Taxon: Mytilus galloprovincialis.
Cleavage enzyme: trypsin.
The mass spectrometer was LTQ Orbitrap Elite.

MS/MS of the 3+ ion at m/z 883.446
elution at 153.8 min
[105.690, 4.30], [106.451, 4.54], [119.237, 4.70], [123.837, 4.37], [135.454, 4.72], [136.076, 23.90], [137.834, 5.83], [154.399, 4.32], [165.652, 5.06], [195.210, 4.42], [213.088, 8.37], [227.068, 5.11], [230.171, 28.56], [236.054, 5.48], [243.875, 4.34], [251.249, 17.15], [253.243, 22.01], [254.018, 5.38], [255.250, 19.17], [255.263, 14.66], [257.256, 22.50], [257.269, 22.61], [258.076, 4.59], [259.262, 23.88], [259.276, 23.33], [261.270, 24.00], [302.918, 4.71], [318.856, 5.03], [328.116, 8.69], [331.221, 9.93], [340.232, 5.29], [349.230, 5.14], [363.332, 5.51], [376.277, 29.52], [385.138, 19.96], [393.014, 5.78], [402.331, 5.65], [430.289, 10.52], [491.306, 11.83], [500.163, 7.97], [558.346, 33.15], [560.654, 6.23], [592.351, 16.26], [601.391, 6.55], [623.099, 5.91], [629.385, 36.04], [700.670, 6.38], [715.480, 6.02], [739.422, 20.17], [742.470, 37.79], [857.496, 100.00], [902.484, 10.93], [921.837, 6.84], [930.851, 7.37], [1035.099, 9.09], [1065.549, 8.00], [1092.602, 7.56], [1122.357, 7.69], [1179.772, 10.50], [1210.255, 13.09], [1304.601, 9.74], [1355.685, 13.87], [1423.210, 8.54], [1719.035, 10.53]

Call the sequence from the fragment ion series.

Charge 3+ and m/z 883.446 put the neutral mass of the precursor at 2647.316 Da.

y series (read from the C-terminus; start 19.018, water plus a proton):
y1 376.277: +357.259 = K(+229.16)
y2 491.306: +115.029 = D
y3 592.351: +101.045 = T
y4 739.422: +147.071 = F
y5 902.484: +163.062 = Y
y6 1065.549: +163.065 = Y
From the final y ion to the full peptide (MH+): 1582.77 = residues not identified by this step

b ladder as read from the N-terminus, with a proton (1.007) as the base:
b1 331.221: +330.214 = T with the terminal +229.16
b2 430.289: +99.068 = V
b3 558.346: +128.057 = Q
b4 629.385: +71.039 = A
b5 742.470: +113.085 = L/I
b6 857.496: +115.026 = D

Joining the ladders at b 857.496 and y 1065.549: 726.29 = residues not identified by this step

These steps get as far as [TMT6plex]-TVQALD{726.29}YYFTDK[TMT6plex], leaving the gaps open. I and L are not distinguished.

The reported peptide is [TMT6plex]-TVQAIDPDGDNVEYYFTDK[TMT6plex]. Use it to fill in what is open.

Gap 726.29 -> PDGDNVE (726.282)
Its calculated mass is 2647.306 Da, and the precursor gives 2647.316.

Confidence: 99%
Annotated peaks: immonium Y at 136.08 | DP internal at 213.09 | whole tag at 230.17 | DPD internal at 328.12 | b1 at 331.22 | y1 at 376.28 | DPDG internal at 385.14 | b2 at 430.29 | y2 at 491.31 | b3 at 558.35 | y3 at 592.35 | a4 at 601.39 | b4 at 629.39 | y4 at 739.42 | b5 at 742.47 | b6 at 857.50 | y5 at 902.48 | y6 at 1065.55